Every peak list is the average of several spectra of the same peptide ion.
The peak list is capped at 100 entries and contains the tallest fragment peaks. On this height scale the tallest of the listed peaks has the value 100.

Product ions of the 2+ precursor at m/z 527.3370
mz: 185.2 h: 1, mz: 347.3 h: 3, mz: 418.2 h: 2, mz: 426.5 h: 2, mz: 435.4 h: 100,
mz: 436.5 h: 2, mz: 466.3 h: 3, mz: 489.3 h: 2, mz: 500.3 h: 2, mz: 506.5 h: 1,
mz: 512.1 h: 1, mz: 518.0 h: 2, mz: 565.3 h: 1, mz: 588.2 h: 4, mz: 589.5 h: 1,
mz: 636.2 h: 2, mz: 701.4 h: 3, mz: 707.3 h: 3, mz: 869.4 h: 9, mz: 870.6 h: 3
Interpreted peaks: y3 (347.3), y4 (418.2), y6 (588.2), y7 (701.4), y9 (869.4), y9++ (435.4), b5 (466.3), b6 (565.3), b7 (636.2), b8 (707.3), y9 isotope (870.6)
Likeliest peptide: LAPAIVAASIK
Conf.: 0.99
Modifications: none | Intensity explained: 91% | Bond coverage: 6 of 10 | Source protein: 2-amino-3-ketobutyrate coenzyme A ligase (kbl, P0AB77) | Location: 277-287 | Species: Escherichia coli

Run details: The sample is from Escherichia coli. Fragmentation method: CID. Low-resolution MS/MS; allow 0.5 m/z on fragment masses.